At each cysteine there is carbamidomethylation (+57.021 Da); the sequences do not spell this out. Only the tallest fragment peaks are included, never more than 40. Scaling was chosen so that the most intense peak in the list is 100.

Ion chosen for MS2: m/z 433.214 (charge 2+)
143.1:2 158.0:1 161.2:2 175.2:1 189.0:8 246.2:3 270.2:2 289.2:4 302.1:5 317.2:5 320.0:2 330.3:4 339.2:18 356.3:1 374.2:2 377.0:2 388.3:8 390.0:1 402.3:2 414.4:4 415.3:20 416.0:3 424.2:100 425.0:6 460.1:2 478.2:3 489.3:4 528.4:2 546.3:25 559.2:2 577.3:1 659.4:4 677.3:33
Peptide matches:
  STMGTVNR (prob. 0.99)
Share of listed intensity explained: 79%; Cleavages seen: 5 of 7
Fragment annotation:
m/z 289.2: y2
m/z 388.3: y3
m/z 489.3: y4
m/z 546.3: y5
m/z 677.3: y6
m/z 339.2: y6^2
m/z 189.0: b2
m/z 377.0: b4
m/z 478.2: b5
m/z 577.3: b6
m/z 528.4: y5-H2O
m/z 659.4: y6-H2O
m/z 302.1: b3-H2O
m/z 460.1: b5-H2O
m/z 559.2: b6-H2O
m/z 161.2: a2
m/z 424.2: prec-H2O^2

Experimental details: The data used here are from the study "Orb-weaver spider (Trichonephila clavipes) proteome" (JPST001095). The sample analysed here came from Trichonephila clavipes. Recorded for this sample: material: dragline silk. Cleaved with trypsin. Source instrument: LTQ Orbitrap. Fragment tolerance: 0.5 m/z.